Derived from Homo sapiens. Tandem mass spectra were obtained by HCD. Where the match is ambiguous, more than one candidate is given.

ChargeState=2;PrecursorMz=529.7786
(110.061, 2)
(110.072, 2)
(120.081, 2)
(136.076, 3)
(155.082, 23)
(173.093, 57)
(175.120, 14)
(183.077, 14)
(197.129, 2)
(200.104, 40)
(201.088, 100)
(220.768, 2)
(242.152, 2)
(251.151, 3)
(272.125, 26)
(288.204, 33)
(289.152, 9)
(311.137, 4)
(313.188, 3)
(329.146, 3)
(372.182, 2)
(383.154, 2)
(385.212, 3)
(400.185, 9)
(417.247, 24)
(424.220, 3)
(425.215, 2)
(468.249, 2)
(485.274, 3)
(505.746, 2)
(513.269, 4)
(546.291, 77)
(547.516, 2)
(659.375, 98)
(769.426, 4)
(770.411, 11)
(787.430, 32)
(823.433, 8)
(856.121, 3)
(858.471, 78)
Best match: AEAQIEELR (99%)
Elemental formula: C44H75N13O17 | Intensity explained: 90% | From protein: Diablo IAP-binding mitochondrial protein (DIABLO, Q9NR28) | Residues: 209-217 | Protein's organism: Homo sapiens | Order not shown by the fragments: A1-E2
Annotated peaks: 173.093: a2, 175.120: y1, 183.077: b2-H2O, 200.104: AQ internal, 201.088: b2, 242.152: QI internal, 272.125: b3, 288.204: y2, 311.137: EAQ-H2O internal, 313.188: AQI internal, 329.146: EAQ internal, 383.154: b4-NH3, 385.212: y6-H2O++, 400.185: b4, 417.247: y3, 485.274: a5, 513.269: b5, 546.291: y4, 659.375: y5, 769.426: y6-H2O, 770.411: y6-NH3, 787.430: y6, 858.471: y7